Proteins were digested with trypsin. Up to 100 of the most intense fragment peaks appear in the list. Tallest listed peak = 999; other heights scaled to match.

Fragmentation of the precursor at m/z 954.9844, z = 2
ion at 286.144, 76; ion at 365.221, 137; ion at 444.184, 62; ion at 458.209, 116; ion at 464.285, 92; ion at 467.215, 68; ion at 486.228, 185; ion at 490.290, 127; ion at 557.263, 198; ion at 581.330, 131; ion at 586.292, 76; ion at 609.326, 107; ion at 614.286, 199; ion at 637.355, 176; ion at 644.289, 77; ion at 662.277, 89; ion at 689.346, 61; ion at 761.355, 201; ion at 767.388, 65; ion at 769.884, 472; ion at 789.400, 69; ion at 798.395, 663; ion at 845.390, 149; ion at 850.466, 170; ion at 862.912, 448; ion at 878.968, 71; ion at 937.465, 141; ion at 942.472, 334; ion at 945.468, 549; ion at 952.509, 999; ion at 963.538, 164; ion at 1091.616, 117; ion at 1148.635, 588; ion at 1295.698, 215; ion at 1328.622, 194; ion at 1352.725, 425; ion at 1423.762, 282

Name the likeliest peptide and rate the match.
VADAEAGFGGALNVFELTK
Match probability: 99%

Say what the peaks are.
286.14 b3, 486.23 b5, 490.29 y4, 557.26 b6, 614.29 b7, 637.36 y5, 761.36 b8, 850.47 y7, 963.54 y8, 1091.62 y10, 1148.64 y11, 1295.70 y12, 1352.73 y13, 1423.76 y14